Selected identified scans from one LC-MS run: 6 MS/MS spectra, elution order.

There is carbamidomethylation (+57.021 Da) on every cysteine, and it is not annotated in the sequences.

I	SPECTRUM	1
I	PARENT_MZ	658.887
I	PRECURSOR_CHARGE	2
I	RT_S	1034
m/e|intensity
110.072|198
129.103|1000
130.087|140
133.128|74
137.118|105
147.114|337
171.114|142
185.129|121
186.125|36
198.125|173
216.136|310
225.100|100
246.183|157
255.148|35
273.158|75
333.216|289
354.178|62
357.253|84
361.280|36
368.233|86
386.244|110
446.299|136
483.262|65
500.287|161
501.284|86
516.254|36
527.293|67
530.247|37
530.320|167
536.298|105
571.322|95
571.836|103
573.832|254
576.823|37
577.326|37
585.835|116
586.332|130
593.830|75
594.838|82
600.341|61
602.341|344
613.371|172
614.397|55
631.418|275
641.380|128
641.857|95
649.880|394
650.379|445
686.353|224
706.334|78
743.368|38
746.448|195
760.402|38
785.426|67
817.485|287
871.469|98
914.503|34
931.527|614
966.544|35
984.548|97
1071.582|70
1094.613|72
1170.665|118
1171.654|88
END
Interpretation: LGSKNADGKLSVK
Probability correct: 99%
Calculated monoisotopic mass: 1315.7460 Da; Order not fixed by the main ion series: none
Ion assignments: {"147.114": "y1", "246.183": "y2", "333.216": "y3", "446.299": "y4", "631.418": "y6", "746.448": "y7", "817.485": "y8", "931.527": "y9", "530.320": "y10(2+)", "573.832": "y11(2+)", "602.341": "y12(2+)", "171.114": "b2", "386.244": "b4", "500.287": "b5", "571.322": "b6", "686.353": "b7", "743.368": "b8", "871.469": "b9", "984.548": "b10", "1071.582": "b11", "536.298": "b11(2+)", "1170.665": "b12", "585.835": "b12(2+)", "129.103": "y1-H2O", "130.087": "y1-NH3", "614.397": "y6-NH3", "914.503": "y9-NH3", "593.830": "y12-NH3(2+)", "368.233": "b4-H2O", "483.262": "b5-NH3", "966.544": "b10-H2O", "527.293": "b11-H2O(2+)", "576.823": "b12-H2O(2+)", "649.880": "p-H2O(2+)", "186.125": "int. GK", "198.125": "int. SK-H2O", "216.136": "int. SK", "255.148": "int. GSK-H2O", "273.158": "int. GSK", "577.326": "b12-H2O(2+) isotope", "586.332": "b12(2+) isotope", "650.379": "p-H2O(2+) isotope"}

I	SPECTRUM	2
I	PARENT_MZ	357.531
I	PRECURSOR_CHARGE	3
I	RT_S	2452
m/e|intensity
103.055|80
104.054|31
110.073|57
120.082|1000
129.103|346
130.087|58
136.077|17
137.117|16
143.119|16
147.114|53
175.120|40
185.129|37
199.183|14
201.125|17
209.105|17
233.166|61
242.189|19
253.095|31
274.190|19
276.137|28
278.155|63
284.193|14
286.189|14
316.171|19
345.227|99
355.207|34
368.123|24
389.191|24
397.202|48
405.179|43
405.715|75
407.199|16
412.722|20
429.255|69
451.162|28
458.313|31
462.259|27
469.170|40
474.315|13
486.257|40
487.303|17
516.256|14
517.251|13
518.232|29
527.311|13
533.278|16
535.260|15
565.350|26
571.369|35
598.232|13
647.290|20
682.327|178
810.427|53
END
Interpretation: FIKFQEMK
Probability correct: 99%
Calculated monoisotopic mass: 1069.5630 Da; Order not fixed by the main ion series: none
Ion assignments: {"147.114": "y1", "278.155": "y2", "407.199": "y3", "535.260": "y4", "682.327": "y5", "810.427": "y6", "405.715": "y6(2+)", "462.259": "y7(2+)", "129.103": "y1-H2O", "130.087": "y1-NH3", "389.191": "y3-H2O", "517.251": "y4-H2O", "518.232": "y4-NH3", "397.202": "y6-NH3(2+)", "233.166": "a2", "242.189": "int. IK", "276.137": "int. FQ", "405.179": "int. FQE", "533.278": "int. KFQE", "104.054": "M immonium", "120.082": "F immonium"}

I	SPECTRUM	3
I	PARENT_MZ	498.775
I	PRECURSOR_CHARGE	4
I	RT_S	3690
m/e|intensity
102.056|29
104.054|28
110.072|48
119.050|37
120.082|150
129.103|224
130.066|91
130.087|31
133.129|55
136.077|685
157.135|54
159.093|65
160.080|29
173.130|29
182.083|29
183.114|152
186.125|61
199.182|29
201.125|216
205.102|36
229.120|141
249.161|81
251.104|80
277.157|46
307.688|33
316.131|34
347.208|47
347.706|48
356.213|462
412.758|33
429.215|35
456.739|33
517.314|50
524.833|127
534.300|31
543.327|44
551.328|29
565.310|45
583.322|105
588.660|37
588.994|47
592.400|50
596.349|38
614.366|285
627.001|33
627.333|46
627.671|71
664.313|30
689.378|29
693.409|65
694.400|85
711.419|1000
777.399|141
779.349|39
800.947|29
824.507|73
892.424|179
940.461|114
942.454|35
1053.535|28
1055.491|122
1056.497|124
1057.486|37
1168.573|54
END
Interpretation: LDYGKWELYIPPKQNK
Probability correct: 99%
Calculated monoisotopic mass: 1991.0516 Da; Order not fixed by the main ion series: G4-E7, L8-Y9, K13-K16
Ion assignments: {"517.314": "y4", "614.366": "y5", "307.688": "y5(2+)", "711.419": "y6", "356.213": "y6(2+)", "824.507": "y7", "412.758": "y7(2+)", "800.947": "y13(2+)", "534.300": "y13(3+)", "588.660": "y14(3+)", "627.001": "y15(3+)", "229.120": "b2", "892.424": "b7", "1168.573": "b9", "129.103": "y1-H2O", "130.087": "y1-NH3", "694.400": "y6-NH3", "201.125": "a2", "186.125": "int. GK", "249.161": "int. LY-CO", "277.157": "int. LY", "316.131": "int. WE", "429.215": "int. WEL", "565.310": "int. PPKQN", "102.056": "E immonium", "136.077": "Y immonium", "159.093": "W immonium", "588.994": "y14(3+) isotope", "627.333": "y15(3+) isotope", "627.671": "y15(3+) 2nd isotope"}

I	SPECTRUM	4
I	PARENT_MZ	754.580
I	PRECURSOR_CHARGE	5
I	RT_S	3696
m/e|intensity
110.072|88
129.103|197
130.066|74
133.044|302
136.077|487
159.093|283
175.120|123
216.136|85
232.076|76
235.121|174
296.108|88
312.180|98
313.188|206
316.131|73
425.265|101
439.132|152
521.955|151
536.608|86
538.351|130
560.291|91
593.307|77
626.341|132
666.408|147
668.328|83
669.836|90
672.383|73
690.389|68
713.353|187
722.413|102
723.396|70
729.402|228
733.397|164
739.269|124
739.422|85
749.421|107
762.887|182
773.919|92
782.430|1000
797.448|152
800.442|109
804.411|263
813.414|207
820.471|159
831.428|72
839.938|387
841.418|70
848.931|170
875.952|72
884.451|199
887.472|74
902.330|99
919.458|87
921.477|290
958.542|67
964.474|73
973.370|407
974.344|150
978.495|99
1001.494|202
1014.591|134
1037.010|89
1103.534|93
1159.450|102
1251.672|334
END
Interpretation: LNHDLKVPCNFSVTAACYDPSKPQTQMQLIHR
Probability correct: 99%
Calculated monoisotopic mass: 3767.8334 Da; Order not fixed by the main ion series: L1-L5, K6-V7, P8-F11, P20-S21, P23-Q26
Ion assignments: {"175.120": "y1", "312.180": "y2", "425.265": "y3", "538.351": "y4", "666.408": "y5", "797.448": "y6", "1251.672": "y10", "626.341": "y10(2+)", "690.389": "y11(2+)", "782.430": "y13(2+)", "521.955": "y13(3+)", "839.938": "y14(2+)", "560.291": "y14(3+)", "921.477": "y15(2+)", "1001.494": "y16(2+)", "1037.010": "y17(2+)", "593.307": "b5", "820.471": "b7", "669.836": "b11(2+)", "713.353": "b12(2+)", "762.887": "b13(2+)", "813.414": "b14(2+)", "848.931": "b15(2+)", "884.451": "b16(2+)", "964.474": "b17(2+)", "773.919": "y13-NH3(2+)", "831.428": "y14-NH3(2+)", "804.411": "b14-H2O(2+)", "216.136": "int. SK", "232.076": "int. AC", "313.188": "int. PSK", "439.132": "int. CYD", "110.072": "H immonium", "133.044": "C(cam) immonium", "136.077": "Y immonium"}

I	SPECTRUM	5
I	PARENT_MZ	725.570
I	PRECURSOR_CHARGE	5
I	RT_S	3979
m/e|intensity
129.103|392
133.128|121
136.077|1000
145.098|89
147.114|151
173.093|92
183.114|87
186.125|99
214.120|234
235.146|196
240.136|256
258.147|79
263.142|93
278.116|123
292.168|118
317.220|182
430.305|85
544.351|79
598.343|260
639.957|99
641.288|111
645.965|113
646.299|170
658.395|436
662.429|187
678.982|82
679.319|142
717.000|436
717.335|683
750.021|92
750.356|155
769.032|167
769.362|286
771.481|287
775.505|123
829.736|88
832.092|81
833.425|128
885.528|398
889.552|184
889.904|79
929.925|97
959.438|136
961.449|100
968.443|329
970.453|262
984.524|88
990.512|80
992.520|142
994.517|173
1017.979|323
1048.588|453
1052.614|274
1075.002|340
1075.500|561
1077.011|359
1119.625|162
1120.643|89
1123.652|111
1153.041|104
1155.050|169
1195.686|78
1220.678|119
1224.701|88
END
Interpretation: YKYGYNAGEATHHAVDSAVNVGVTAYNINNIGIK
Probability correct: 90%
Calculated monoisotopic mass: 3622.7805 Da; Order not fixed by the main ion series: Y1-K2, Y3-A18, G32-I33
Ion assignments: {"147.114": "y1", "317.220": "y3", "430.305": "y4", "544.351": "y5", "658.395": "y6", "771.481": "y7", "885.528": "y8", "1048.588": "y9", "1119.625": "y10", "1220.678": "y11", "292.168": "b2", "968.443": "b18(2+)", "645.965": "b18(3+)", "1017.979": "b19(2+)", "678.982": "b19(3+)", "1075.002": "b20(2+)", "717.000": "b20(3+)", "750.021": "b21(3+)", "1153.041": "b22(2+)", "769.032": "b22(3+)", "129.103": "y1-H2O", "959.438": "b18-H2O(2+)", "145.098": "int. AT-CO", "173.093": "int. AT", "186.125": "int. VN-CO", "214.120": "int. VN", "240.136": "int. SAV-H2O", "258.147": "int. SAV", "278.116": "int. YN", "136.077": "Y immonium", "646.299": "b18(3+) isotope", "679.319": "b19(3+) isotope", "717.335": "b20(3+) isotope", "750.356": "b21(3+) isotope", "769.362": "b22(3+) isotope", "1075.500": "b20(2+) isotope"}

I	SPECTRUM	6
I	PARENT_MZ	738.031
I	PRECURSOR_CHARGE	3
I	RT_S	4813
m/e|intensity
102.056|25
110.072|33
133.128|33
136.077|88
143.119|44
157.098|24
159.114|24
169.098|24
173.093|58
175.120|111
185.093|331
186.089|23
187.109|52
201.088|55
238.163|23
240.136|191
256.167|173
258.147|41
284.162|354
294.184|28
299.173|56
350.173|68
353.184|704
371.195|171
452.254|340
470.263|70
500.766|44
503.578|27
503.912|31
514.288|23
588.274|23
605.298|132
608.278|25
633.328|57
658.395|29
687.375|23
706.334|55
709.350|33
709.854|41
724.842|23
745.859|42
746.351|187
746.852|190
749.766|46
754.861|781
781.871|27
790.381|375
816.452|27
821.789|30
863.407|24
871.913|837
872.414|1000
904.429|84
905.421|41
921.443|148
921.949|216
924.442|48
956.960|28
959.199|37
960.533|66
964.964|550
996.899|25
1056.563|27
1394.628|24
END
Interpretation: [Acetyl]-AAVSVYAPPVGGFSFDNCRR
Probability correct: 99%
Calculated monoisotopic mass: 2211.0531 Da; Order not fixed by the main ion series: A1-A2, P9-V10, G11-D16, N17-R19
Ion assignments: {"175.120": "y1", "605.298": "y4", "608.278": "y10(2+)", "706.334": "y12(2+)", "754.861": "y13(2+)", "790.381": "y14(2+)", "871.913": "y15(2+)", "921.443": "y16(2+)", "964.964": "y17(2+)", "185.093": "b2", "284.162": "b3", "371.195": "b4", "470.263": "b5", "633.328": "b6", "588.274": "y4-NH3", "1394.628": "y12-NH3", "745.859": "y13-H2O(2+)", "746.351": "y13-NH3(2+)", "781.871": "y14-NH3(2+)", "863.407": "y15-NH3(2+)", "353.184": "b4-H2O", "452.254": "b5-H2O", "157.098": "a2", "256.167": "a3", "159.114": "int. VS-CO", "169.098": "int. AP", "187.109": "int. VS", "240.136": "int. AVS-H2O", "258.147": "int. AVS", "294.184": "int. PPV", "350.173": "int. SVY", "136.077": "Y immonium", "746.852": "y13-NH3(2+) isotope", "872.414": "y15(2+) isotope", "921.949": "y16(2+) isotope"}

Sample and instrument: The material is from Homo sapiens. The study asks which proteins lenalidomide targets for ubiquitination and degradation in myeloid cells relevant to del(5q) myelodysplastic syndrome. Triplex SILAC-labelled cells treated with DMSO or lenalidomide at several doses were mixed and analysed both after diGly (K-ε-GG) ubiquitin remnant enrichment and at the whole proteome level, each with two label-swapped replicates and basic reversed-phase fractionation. The sample: extract: whole proteome; method: triplex SILAC (light/medium/heavy), basic reversed-phase fractionation, Q Exactive; silac mix: light DMSO, medium lenalidomide 1 uM, heavy lenalidomide 10 uM; fraction: 19. The proteins underwent trypsin digestion. Note that fragmentation was by HCD.